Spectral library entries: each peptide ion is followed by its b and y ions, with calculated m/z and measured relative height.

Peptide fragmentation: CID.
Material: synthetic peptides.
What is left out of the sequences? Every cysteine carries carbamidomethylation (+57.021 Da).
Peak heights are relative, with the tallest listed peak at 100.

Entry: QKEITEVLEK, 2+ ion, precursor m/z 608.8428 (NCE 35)
* '257.161': 1 (b2)
* '276.155': 1 (y2)
* '309.179': 1 (y5(2+))
* '386.203': 1 (b3)
* '389.239': 1 (y3)
* '416.245': 1 (y7(2+))
* '471.269': 1 (b8(2+))
* '488.308': 1 (y4)
* '499.287': 1 (b4)
* '535.790': 1 (b9(2+))
* '544.814': 1 (y9(2+))
* '600.335': 100 (b5)
* '617.350': 1 (y5)
* '718.398': 3 (y6)
* '729.378': 1 (b6)
* '828.446': 1 (b7)
* '831.482': 1 (y7)
* '941.530': 1 (b8)
* '960.525': 3 (y8)
* '1070.573': 1 (b9)
* '1088.620': 1 (y9)

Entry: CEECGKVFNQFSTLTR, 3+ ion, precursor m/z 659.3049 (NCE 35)
* '276.167': 8 (y2)
* '290.081': 16 (b2)
* '362.703': 2 (y6(2+))
* '389.251': 7 (y3)
* '419.123': 11 (b3)
* '426.732': 3 (y7(2+))
* '490.298': 17 (y4)
* '505.707': 5 (b8(2+))
* '557.288': 11 (y9(2+))
* '577.330': 76 (y5)
* '579.154': 8 (b4)
* '626.758': 35 (b10(2+))
* '636.175': 7 (b5)
* '699.380': 29 (y12(2+))
* '700.292': 18 (b11(2+))
* '724.399': 59 (y6)
* '743.808': 7 (b12(2+))
* '764.270': 7 (b6)
* '779.396': 35 (y13(2+))
* '794.332': 3 (b13(2+))
* '843.917': 100 (y14(2+))
* '850.874': 5 (b14(2+))
* '852.457': 11 (y7)
* '863.339': 12 (b7)
* '901.398': 5 (b15(2+))
* '908.438': 6 (y15(2+))
* '966.500': 9 (y8)
* '1010.407': 7 (b8)
* '1113.569': 2 (y9)
* '1124.450': 3 (b9)
* '1212.637': 2 (y10)
* '1252.509': 2 (b10)

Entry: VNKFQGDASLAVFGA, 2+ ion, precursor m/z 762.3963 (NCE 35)
* '214.119': 1 (b2)
* '294.145': 32 (y3)
* '342.214': 5 (b3)
* '393.213': 12 (y4)
* '395.198': 1 (b7(2+))
* '464.250': 11 (y5)
* '474.233': 1 (b9(2+))
* '489.282': 13 (b4)
* '566.293': 7 (b11(2+))
* '577.334': 8 (y6)
* '615.828': 23 (b12(2+))
* '617.341': 36 (b5)
* '655.841': 2 (y13(2+))
* '664.366': 15 (y7)
* '674.362': 11 (b6)
* '689.362': 22 (b13(2+))
* '712.862': 2 (y14(2+))
* '717.872': 20 (b14(2+))
* '735.404': 11 (y8)
* '789.389': 18 (b7)
* '850.430': 2 (y9)
* '860.426': 27 (b8)
* '907.452': 21 (y10)
* '947.458': 12 (b9)
* '1035.510': 12 (y11)
* '1060.542': 29 (b10)
* '1131.579': 42 (b11)
* '1182.579': 7 (y12)
* '1230.648': 100 (b12)
* '1310.674': 4 (y13)
* '1377.716': 1 (b13)